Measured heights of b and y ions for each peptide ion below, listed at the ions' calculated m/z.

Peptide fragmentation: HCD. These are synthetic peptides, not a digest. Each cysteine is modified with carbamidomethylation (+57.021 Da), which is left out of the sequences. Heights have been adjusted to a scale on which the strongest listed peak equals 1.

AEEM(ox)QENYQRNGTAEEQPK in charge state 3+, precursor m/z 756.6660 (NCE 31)
> {147.113, 0.03} = y1
> {201.087, 0.97} = b2
> {244.166, 0.90} = y2
> {330.130, 0.35} = b3
> {372.224, 0.09} = y3
> {477.165, 0.19} = b4
> {501.267, 0.16} = y4
> {565.283, 0.34} = y10(2+)
> {605.224, 0.03} = b5
> {629.313, 0.46} = y11(2+)
> {630.309, 0.17} = y5
> {648.270, 0.02} = b10(2+)
> {701.346, 0.30} = y6
> {710.844, 0.50} = y12(2+)
> {767.866, 0.82} = y13(2+)
> {784.326, 0.07} = b13(2+)
> {802.394, 0.17} = y7
> {832.387, 0.87} = y14(2+)
> {848.309, 0.04} = b7
> {859.416, 0.19} = y8
> {896.416, 1.00} = y15(2+)
> {969.934, 0.61} = y16(2+)
> {973.458, 0.12} = y9
> {1034.455, 0.63} = y17(2+)
> {1098.977, 0.03} = y18(2+)

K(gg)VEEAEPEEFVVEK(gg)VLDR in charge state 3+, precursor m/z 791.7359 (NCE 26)
> {175.119, 0.02} = y1
> {290.146, 0.03} = y2
> {342.214, 0.03} = b2
> {403.230, 0.03} = y3
> {437.243, 0.01} = y6(2+)
> {471.256, 0.02} = b3
> {486.777, 0.02} = y7(2+)
> {502.298, 0.05} = y4
> {536.311, 0.01} = y8(2+)
> {578.262, 0.04} = b9(2+)
> {609.846, 0.02} = y9(2+)
> {651.796, 0.05} = b10(2+)
> {671.336, 0.02} = b5
> {674.367, 1.00} = y10(2+)
> {701.330, 0.02} = b11(2+)
> {744.436, 0.04} = y5
> {787.415, 0.07} = y12(2+)
> {800.378, 0.08} = b6
> {873.479, 0.08} = y6
> {887.455, 0.02} = y14(2+)
> {936.455, 0.02} = b14(2+)
> {951.976, 0.02} = y15(2+)
> {972.547, 0.19} = y7
> {1016.497, 0.05} = y16(2+)
> {1026.474, 0.02} = b8
> {1042.531, 0.02} = b16(2+)
> {1071.616, 0.05} = y8
> {1155.516, 0.05} = b9
> {1218.684, 0.02} = y9
> {1302.585, 0.02} = b10
> {1347.727, 0.02} = y10
> {1401.653, 0.02} = b11

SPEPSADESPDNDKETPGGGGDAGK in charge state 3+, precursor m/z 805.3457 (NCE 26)
> {147.113, 0.01} = y1
> {185.092, 0.27} = b2
> {204.134, 0.03} = y2
> {275.171, 0.12} = y3
> {314.135, 0.41} = b3
> {358.172, 0.06} = y9(2+)
> {408.696, 0.01} = y10(2+)
> {411.187, 0.02} = b4
> {498.219, 0.02} = b5
> {504.241, 0.02} = y6
> {537.265, 0.04} = y12(2+)
> {561.263, 0.01} = y7
> {594.778, 0.02} = y13(2+)
> {618.284, 0.04} = y8
> {651.800, 0.04} = y14(2+)
> {684.284, 0.03} = b7
> {715.337, 0.36} = y9
> {757.840, 0.14} = y16(2+)
> {799.826, 0.03} = b15(2+)
> {801.356, 0.13} = y17(2+)
> {813.326, 0.03} = b8
> {816.385, 0.12} = y10
> {850.350, 0.03} = b16(2+)
> {865.877, 0.12} = y18(2+)
> {900.358, 0.03} = b9
> {923.390, 0.11} = y19(2+)
> {945.427, 0.07} = y11
> {958.909, 0.07} = y20(2+)
> {1002.425, 0.12} = y21(2+)
> {1050.951, 1.00} = y22(2+)
> {1070.433, 0.04} = b22(2+)
> {1073.522, 0.03} = y12
> {1105.951, 0.01} = b23(2+)
> {1112.438, 0.02} = b11
> {1115.473, 0.13} = y23(2+)
> {1302.592, 0.02} = y14
> {1341.508, 0.02} = b13
> {1417.619, 0.01} = y15
> {1514.672, 0.03} = y16

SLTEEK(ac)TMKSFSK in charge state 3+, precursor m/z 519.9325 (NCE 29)
> {147.113, 0.04} = y1
> {201.123, 0.13} = b2
> {234.145, 0.04} = y2
> {302.171, 0.01} = b3
> {381.213, 0.01} = y3
> {468.245, 0.04} = y4
> {499.771, 0.04} = y8(2+)
> {564.292, 0.15} = y9(2+)
> {596.340, 0.02} = y5
> {628.813, 0.13} = y10(2+)
> {679.337, 1.00} = y11(2+)
> {727.381, 0.03} = y6
> {735.879, 0.02} = y12(2+)
> {828.428, 0.06} = y7
> {998.534, 0.03} = y8
> {1127.577, 0.03} = y9

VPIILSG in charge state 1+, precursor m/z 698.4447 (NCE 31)
> {163.071, 0.03} = y2
> {197.128, 0.56} = b2
> {276.155, 0.05} = y3
> {310.213, 1.00} = b3
> {389.239, 0.05} = y4
> {423.297, 0.85} = b4
> {536.381, 0.31} = b5
> {599.376, 0.13} = y6
> {623.413, 0.06} = b6

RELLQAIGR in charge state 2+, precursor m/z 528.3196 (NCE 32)
> {175.119, 0.93} = y1
> {232.140, 0.18} = y2
> {256.663, 0.02} = b4(2+)
> {286.151, 0.22} = b2
> {320.692, 0.25} = b5(2+)
> {329.206, 0.02} = y6(2+)
> {345.224, 0.10} = y3
> {356.211, 0.25} = b6(2+)
> {399.235, 0.18} = b3
> {416.262, 0.22} = y4
> {512.319, 0.28} = b4
> {544.320, 0.27} = y5
> {640.378, 0.51} = b5
> {657.404, 0.31} = y6
> {711.415, 0.96} = b6
> {770.488, 0.68} = y7
> {824.499, 0.54} = b7
> {881.520, 0.64} = b8
> {899.531, 1.00} = y8

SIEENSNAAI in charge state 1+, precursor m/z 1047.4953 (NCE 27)
> {201.123, 0.07} = b2
> {330.166, 0.14} = b3
> {459.209, 0.17} = b4
> {573.251, 0.16} = b5
> {589.294, 0.09} = y6
> {660.284, 0.27} = b6
> {845.364, 1.00} = b8
> {916.401, 0.33} = b9

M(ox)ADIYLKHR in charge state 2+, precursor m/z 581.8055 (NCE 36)
> {175.119, 0.51} = y1
> {219.080, 0.55} = b2
> {277.182, 0.02} = y4(2+)
> {312.178, 0.39} = y2
> {334.107, 0.45} = b3
> {358.714, 0.13} = y5(2+)
> {415.256, 0.11} = y6(2+)
> {440.273, 0.37} = y3
> {447.191, 0.07} = b4
> {472.769, 0.05} = y7(2+)
> {508.288, 0.09} = y8(2+)
> {553.357, 0.48} = y4
> {610.254, 0.02} = b5
> {716.420, 1.00} = y5
> {829.504, 0.50} = y6
> {944.531, 0.60} = y7
> {1015.568, 0.19} = y8

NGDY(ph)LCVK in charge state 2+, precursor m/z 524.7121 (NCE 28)
> {147.113, 0.83} = y1
> {172.072, 0.29} = b2
> {246.181, 0.38} = y2
> {287.099, 0.11} = b3
> {406.212, 0.96} = y3
> {439.180, 0.14} = y6(2+)
> {467.691, 0.69} = y7(2+)
> {519.296, 0.62} = y4
> {530.128, 0.08} = b4
> {762.326, 1.00} = y5
> {877.353, 0.64} = y6
> {934.374, 0.68} = y7

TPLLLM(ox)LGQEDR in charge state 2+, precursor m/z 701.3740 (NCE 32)
> {175.119, 0.27} = y1
> {199.108, 0.41} = b2
> {290.146, 0.14} = y2
> {312.192, 1.00} = b3
> {419.188, 0.08} = y3
> {425.276, 0.49} = b4
> {432.698, 0.03} = y7(2+)
> {489.240, 0.04} = y8(2+)
> {538.360, 0.16} = b5
> {545.782, 0.02} = y9(2+)
> {547.247, 0.11} = y4
> {602.324, 0.02} = y10(2+)
> {604.269, 0.78} = y5
> {650.850, 0.30} = y11(2+)
> {685.395, 0.08} = b6
> {717.353, 0.60} = y6
> {798.479, 0.03} = b7
> {864.388, 0.65} = y7
> {977.472, 0.82} = y8
> {1090.556, 0.46} = y9
> {1112.602, 0.01} = b10
> {1203.640, 0.22} = y10

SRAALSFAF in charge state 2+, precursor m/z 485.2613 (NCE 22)
> {166.086, 0.74} = y1
> {237.123, 0.47} = y2
> {367.203, 0.14} = b7(2+)
> {384.192, 0.04} = y3
> {386.215, 0.02} = b4
> {402.722, 0.28} = b8(2+)
> {471.224, 0.03} = y4
> {499.299, 0.10} = b5
> {586.331, 0.15} = b6
> {733.399, 0.89} = b7
> {804.436, 1.00} = b8

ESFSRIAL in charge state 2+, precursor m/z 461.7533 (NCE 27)
> {132.102, 0.82} = y1
> {203.139, 0.49} = y2
> {217.082, 0.17} = b2
> {316.223, 0.03} = y3
> {353.716, 0.23} = y6(2+)
> {360.687, 0.02} = b6(2+)
> {396.206, 0.02} = b7(2+)
> {397.232, 0.03} = y7(2+)
> {472.324, 0.28} = y4
> {559.356, 1.00} = y5
> {607.283, 0.07} = b5
> {706.425, 0.94} = y6
> {720.367, 0.13} = b6
> {791.405, 0.22} = b7
> {793.457, 0.23} = y7

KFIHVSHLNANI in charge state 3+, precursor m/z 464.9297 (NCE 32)
> {132.102, 0.51} = y1
> {246.145, 0.08} = y2
> {263.660, 0.06} = b4(2+)
> {276.171, 0.11} = b2
> {389.255, 0.19} = b3
> {425.240, 0.38} = b7(2+)
> {481.782, 0.36} = b8(2+)
> {526.314, 0.20} = b4
> {538.804, 1.00} = b9(2+)
> {574.322, 0.70} = b10(2+)
> {625.382, 0.14} = b5
> {631.344, 0.26} = b11(2+)
> {632.844, 0.15} = y11(2+)
> {712.414, 0.05} = b6
> {849.473, 0.14} = b7
> {962.557, 0.06} = b8

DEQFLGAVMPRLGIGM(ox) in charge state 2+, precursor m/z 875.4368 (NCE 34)
> {166.053, 0.06} = y1
> {223.075, 0.11} = y2
> {245.077, 0.39} = b2
> {373.135, 1.00} = b3
> {393.180, 0.02} = y4
> {506.264, 0.02} = y5
> {520.204, 0.44} = b4
> {633.288, 0.09} = b5
> {662.365, 0.03} = y6
> {690.309, 0.05} = b6
> {759.418, 0.58} = y7
> {761.346, 0.12} = b7
> {860.415, 0.04} = b8
> {890.459, 0.48} = y8
> {989.527, 0.34} = y9
> {1060.564, 0.15} = y10
> {1117.586, 0.78} = y11
> {1230.670, 0.20} = y12
> {1377.738, 0.05} = y13